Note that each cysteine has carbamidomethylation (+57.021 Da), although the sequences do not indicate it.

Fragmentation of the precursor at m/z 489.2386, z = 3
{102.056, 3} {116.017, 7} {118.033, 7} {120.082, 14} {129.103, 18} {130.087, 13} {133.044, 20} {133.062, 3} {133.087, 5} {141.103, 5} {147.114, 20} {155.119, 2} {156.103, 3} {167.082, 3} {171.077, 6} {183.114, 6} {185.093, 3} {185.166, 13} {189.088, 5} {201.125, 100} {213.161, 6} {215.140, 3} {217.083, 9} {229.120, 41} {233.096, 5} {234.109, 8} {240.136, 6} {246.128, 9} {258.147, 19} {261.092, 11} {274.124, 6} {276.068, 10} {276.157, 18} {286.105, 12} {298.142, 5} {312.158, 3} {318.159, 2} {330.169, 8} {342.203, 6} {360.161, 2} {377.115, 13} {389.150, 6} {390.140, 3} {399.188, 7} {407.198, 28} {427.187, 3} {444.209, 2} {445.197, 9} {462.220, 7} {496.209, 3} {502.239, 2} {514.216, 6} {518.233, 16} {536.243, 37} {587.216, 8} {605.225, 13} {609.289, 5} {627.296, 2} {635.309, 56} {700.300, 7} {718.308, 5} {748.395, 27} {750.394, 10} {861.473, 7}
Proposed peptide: DLTDCLLVEMEK (0.99)
Error: +6.8 ppm
Backbone bonds with an ion: 10 of 11
From protein: Cytochrome P450 2E1 (CYP2E1, P05181)
Location: 264-275
Protein's organism: Homo sapiens
Residues whose order the peaks leave open: D1-L2
Marked peaks:
- y1, 147.114
- y2, 276.157
- y3, 407.198
- y4, 536.243
- y5, 635.309
- y5^2, 318.159
- y6, 748.395
- y7, 861.473
- b2, 229.120
- b3, 330.169
- b4, 445.197
- b5, 605.225
- b6, 718.308
- y1-H2O, 129.103
- y1-NH3, 130.087
- y2-H2O, 258.147
- y4-H2O, 518.233
- b3-H2O, 312.158
- b4-H2O, 427.187
- b5-H2O, 587.216
- b6-H2O, 700.300
- a2, 201.125
- internal LV-CO, 185.166
- internal TD-CO, 189.088
- internal LV, 213.161
- internal LT, 215.140
- internal TD, 217.083
- internal EM-CO, 233.096
- internal CL-CO, 246.128
- internal EM, 261.092
- internal CL, 274.124
- internal DC, 276.068
- internal LVE, 342.203
- internal VEM, 360.161
- internal TDC, 377.115
- internal DCL, 389.150
- internal DCLL, 502.239
- E immonium, 102.056
- C(cam) immonium, 133.044

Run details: Sampled organism(s): Homo sapiens. Sample details: method: Q Exactive, LC-MS/MS. Protease: trypsin. Fragment ions were generated by HCD.